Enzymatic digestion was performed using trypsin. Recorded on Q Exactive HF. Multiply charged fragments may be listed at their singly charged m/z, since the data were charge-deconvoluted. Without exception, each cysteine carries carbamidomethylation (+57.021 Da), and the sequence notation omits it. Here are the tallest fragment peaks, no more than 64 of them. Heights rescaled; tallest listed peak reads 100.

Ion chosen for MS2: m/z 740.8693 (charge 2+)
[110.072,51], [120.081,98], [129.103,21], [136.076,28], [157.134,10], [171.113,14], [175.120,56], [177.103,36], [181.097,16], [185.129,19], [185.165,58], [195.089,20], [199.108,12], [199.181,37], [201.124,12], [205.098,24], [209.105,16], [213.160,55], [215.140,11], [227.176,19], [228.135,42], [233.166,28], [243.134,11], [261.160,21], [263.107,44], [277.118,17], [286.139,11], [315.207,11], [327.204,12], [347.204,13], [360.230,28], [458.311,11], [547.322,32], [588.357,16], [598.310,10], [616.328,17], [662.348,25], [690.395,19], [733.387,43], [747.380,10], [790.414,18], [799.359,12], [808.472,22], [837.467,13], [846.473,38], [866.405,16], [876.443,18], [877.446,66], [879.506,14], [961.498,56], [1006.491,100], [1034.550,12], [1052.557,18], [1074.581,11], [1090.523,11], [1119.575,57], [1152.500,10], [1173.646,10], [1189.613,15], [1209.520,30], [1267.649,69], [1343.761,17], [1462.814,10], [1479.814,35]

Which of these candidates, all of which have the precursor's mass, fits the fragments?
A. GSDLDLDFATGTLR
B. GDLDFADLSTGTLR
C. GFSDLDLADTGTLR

GFSDLDLADTGTLR, listed as C. Matched fragment ions of the b and y series: 2 for A, 4 for B and 9 for C.

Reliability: very high
Ions assigned: 120.081 imm. F | 175.120 y1 | 177.103 a2 | 205.098 b2 | 547.322 y5 | 662.348 y6 | 733.387 y7 | 846.473 y8 | 961.498 y9 | 1074.581 y10 | 1189.613 y11